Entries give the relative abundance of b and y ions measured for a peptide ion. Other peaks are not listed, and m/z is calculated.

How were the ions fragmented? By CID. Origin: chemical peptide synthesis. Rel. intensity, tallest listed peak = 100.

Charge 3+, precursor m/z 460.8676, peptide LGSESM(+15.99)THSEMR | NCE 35
- 171.11:8 (b2)
- 175.12:1 (y1)
- 218.10:1 (y3++)
- 258.14:2 (b3)
- 306.16:1 (y2)
- 330.15:1 (y5++)
- 387.19:2 (b4)
- 430.18:1 (b8++)
- 473.70:1 (b9++)
- 474.22:1 (b5)
- 497.71:14 (y8++)
- 522.23:1 (y4)
- 538.22:4 (b10++)
- 562.23:12 (y9++)
- 603.74:1 (b11++)
- 605.74:91 (y10++)
- 621.25:1 (b6)
- 634.26:100 (y11++)
- 659.29:1 (y5)
- 722.30:1 (b7)
- 760.34:1 (y6)
- 907.38:1 (y7)
- 946.39:1 (b9)
- 994.41:1 (y8)

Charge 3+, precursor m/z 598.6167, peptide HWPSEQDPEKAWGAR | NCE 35
- 175.12:1 (y1)
- 211.10:1 (b3++)
- 245.13:1 (y4++)
- 246.16:1 (y2)
- 303.18:1 (y3)
- 319.14:1 (b5++)
- 324.15:26 (b2)
- 344.70:1 (y6++)
- 383.17:1 (b6++)
- 409.22:1 (y7++)
- 421.20:1 (b3)
- 457.75:24 (y8++)
- 489.21:2 (b8++)
- 489.26:2 (y4)
- 515.26:2 (y9++)
- 553.73:2 (b9++)
- 560.29:5 (y5)
- 579.29:6 (y10++)
- 637.27:2 (b5)
- 643.81:1 (y11++)
- 653.30:1 (b11++)
- 687.33:3 (y12++)
- 688.39:3 (y6)
- 735.85:100 (y13++)
- 746.34:1 (b12++)
- 765.33:1 (b6)
- 774.85:1 (b13++)
- 810.37:1 (b14++)
- 817.43:1 (y7)
- 828.89:26 (y14++)
- 880.36:10 (b7)
- 914.48:6 (y8)
- 977.41:1 (b8)
- 1029.51:1 (y9)
- 1106.45:1 (b9)
- 1157.57:1 (y10)
- 1234.55:1 (b10)

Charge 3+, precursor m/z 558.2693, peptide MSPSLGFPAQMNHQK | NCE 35
- 219.08:10 (b2)
- 263.64:1 (y4++)
- 275.17:1 (y2)
- 316.13:1 (b3)
- 329.16:1 (y5++)
- 393.19:1 (y6++)
- 403.16:1 (b4)
- 412.23:1 (y3)
- 477.23:2 (y8++)
- 516.25:4 (b5)
- 526.27:1 (y4)
- 550.77:1 (y9++)
- 573.27:1 (b6)
- 579.28:22 (y10++)
- 635.82:5 (y11++)
- 657.31:1 (y5)
- 679.34:7 (y12++)
- 699.82:1 (b13++)
- 720.34:1 (b7)
- 727.86:100 (y13++)
- 763.85:1 (b14++)
- 771.38:33 (y14++)
- 785.37:1 (y6)
- 817.39:1 (b8)
- 856.41:1 (y7)
- 888.43:1 (b9)
- 953.46:1 (y8)
- 1016.49:1 (b10)
- 1100.53:1 (y9)
- 1157.55:1 (y10)
- 1270.64:1 (y11)

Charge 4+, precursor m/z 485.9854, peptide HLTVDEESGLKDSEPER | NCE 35
- 152.58:1 (y2++)
- 175.12:7 (y1)
- 201.11:31 (y3++)
- 226.14:2 (b4++)
- 251.15:4 (b2)
- 283.65:3 (b5++)
- 287.48:2 (y7+++)
- 304.16:5 (y2)
- 309.15:3 (y5++)
- 325.17:3 (y8+++)
- 344.18:2 (y9+++)
- 348.17:10 (b6++)
- 352.20:4 (b3)
- 373.19:16 (y10+++)
- 401.21:100 (y3)
- 412.69:38 (b7++)
- 416.20:17 (y11+++)
- 430.71:11 (y7++)
- 442.22:9 (b12+++)
- 451.27:23 (b4)
- 456.21:31 (b8++)
- 459.22:12 (y12+++)
- 471.23:12 (b13+++)
- 497.56:4 (y13+++)
- 515.76:60 (y9++)
- 530.26:3 (y4)
- 530.58:3 (y14+++)
- 541.26:10 (b10++)
- 546.59:2 (b15+++)
- 559.28:95 (y10++)
- 564.26:3 (y15+++)
- 566.29:19 (b5)
- 589.61:1 (b16+++)
- 601.96:3 (y16+++)
- 605.31:8 (b11++)
- 617.29:5 (y5)
- 623.80:21 (y11++)
- 662.82:8 (b12++)
- 688.32:7 (y12++)
- 695.34:19 (b6)
- 706.34:15 (b13++)
- 732.32:4 (y6)
- 745.83:4 (y13++)
- 770.86:33 (b14++)
- 795.37:1 (y14++)
- 819.39:1 (b15++)
- 824.38:13 (b7)
- 968.43:1 (b9)
- 973.49:1 (y8)
- 1081.52:1 (b10)

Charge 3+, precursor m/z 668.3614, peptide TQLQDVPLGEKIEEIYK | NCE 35
- 212.13:1 (y3++)
- 230.11:8 (b2)
- 276.66:1 (y4++)
- 310.18:1 (y2)
- 341.18:1 (y5++)
- 343.20:3 (b3)
- 397.72:1 (y6++)
- 423.26:1 (y3)
- 461.77:1 (y7++)
- 471.26:1 (b4)
- 526.29:1 (y8++)
- 552.30:1 (y4)
- 554.80:1 (y9++)
- 586.28:1 (b5)
- 611.34:1 (y10++)
- 659.87:8 (y11++)
- 661.87:1 (b12++)
- 681.35:1 (y5)
- 685.35:1 (b6)
- 709.40:9 (y12++)
- 766.91:16 (y13++)
- 782.40:1 (b7)
- 790.91:1 (b14++)
- 794.43:1 (y6)
- 830.94:29 (y14++)
- 847.45:1 (b15++)
- 887.49:100 (y15++)
- 895.49:1 (b8)
- 922.52:1 (y7)
- 928.99:1 (b16++)
- 951.51:1 (y16++)
- 952.51:1 (b9)
- 1051.57:1 (y8)
- 1081.55:1 (b10)
- 1108.59:1 (y9)
- 1209.65:1 (b11)
- 1221.67:1 (y10)
- 1318.73:1 (y11)
- 1532.82:1 (y13)

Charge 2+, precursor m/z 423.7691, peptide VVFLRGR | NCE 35
- 175.12:20 (y1)
- 199.14:87 (b2)
- 232.14:28 (y2)
- 251.17:7 (y4++)
- 308.20:4 (b5++)
- 324.70:100 (y5++)
- 336.71:4 (b6++)
- 346.21:58 (b3)
- 374.23:96 (y6++)
- 388.24:22 (y3)
- 459.30:6 (b4)
- 501.33:26 (y4)
- 615.40:29 (b5)
- 648.39:96 (y5)
- 672.42:27 (b6)
- 747.46:5 (y6)